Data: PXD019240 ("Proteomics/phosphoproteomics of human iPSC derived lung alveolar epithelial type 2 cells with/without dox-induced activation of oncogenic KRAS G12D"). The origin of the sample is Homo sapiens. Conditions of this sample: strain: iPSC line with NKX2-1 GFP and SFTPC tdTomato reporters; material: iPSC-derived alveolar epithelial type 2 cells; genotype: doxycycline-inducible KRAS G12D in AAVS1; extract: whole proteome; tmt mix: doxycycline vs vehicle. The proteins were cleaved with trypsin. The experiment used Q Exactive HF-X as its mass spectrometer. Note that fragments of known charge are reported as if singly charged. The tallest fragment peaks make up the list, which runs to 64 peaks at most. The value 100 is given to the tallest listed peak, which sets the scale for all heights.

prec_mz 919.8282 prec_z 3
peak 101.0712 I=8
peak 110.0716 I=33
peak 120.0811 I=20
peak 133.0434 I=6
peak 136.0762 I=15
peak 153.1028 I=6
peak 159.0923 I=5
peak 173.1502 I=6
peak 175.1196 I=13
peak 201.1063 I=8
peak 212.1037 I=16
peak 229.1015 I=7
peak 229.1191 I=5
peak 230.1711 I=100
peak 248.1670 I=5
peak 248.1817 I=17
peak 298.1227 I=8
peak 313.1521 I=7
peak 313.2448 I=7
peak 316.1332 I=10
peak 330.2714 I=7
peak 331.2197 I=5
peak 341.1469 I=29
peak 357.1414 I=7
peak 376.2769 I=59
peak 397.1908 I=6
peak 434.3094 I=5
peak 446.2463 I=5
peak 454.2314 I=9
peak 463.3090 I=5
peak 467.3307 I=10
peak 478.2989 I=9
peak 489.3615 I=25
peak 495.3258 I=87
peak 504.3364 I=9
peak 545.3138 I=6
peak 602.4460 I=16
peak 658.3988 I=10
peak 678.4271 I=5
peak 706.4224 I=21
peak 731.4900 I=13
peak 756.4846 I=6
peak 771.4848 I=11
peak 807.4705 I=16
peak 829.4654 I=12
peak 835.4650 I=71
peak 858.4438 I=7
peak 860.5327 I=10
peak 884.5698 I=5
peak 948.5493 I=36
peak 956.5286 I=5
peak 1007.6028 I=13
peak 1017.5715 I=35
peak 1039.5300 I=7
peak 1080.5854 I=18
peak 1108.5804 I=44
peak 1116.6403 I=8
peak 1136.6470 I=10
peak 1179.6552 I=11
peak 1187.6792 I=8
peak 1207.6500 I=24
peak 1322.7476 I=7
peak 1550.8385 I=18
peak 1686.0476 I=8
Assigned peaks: 376.2769 is y1 +K[+229.1629], 489.3615 is y2 +L, 602.4460 is y3 +L, 731.4900 is y4 +E, 860.5327 is y5 +E, 1007.6028 is y6 +F, 1136.6470 is y7 +E, 1322.7476 is y9 +SV, 1550.8385 is y11 +PM, 495.3258 is b2 +K[+229.1629]H, 248.1670 is b2^2, 706.4224 is b4 +PN, 835.4650 is b5 +E, 948.5493 is b6 +I, 1108.5804 is b7 +C[+57.0215], 1207.6500 is b8 +V, 478.2989 is b2-NH3, 330.2714 is a1, 467.3307 is a2, 678.4271 is a4, 807.4705 is a5, 1080.5854 is a7, 1179.6552 is a8, 201.1063 is internal PM-CO, 212.1037 is internal PN, 229.1015 is internal PM, 229.1191 is internal VE, 298.1227 is internal PMS-H2O, 316.1332 is internal PMS, 341.1469 is internal PNE, 454.2314 is internal PNEI, 110.0716 is immonium H, 120.0811 is immonium F, 133.0434 is immonium C(cam), 230.1711 is cleaved tag
Peptide: K[+229.1629]HPNEIC[+57.0215]VPMSVEFEELLK[+229.1629] (confidence 98%)
Mass error: -0.7 ppm
Share of listed intensity explained: 76%
Bonds covered: 14 of 18
Protein's organism: Homo sapiens
Residues whose order the peaks leave open: K1-H2, P3-N4, P9-M10, S11-V12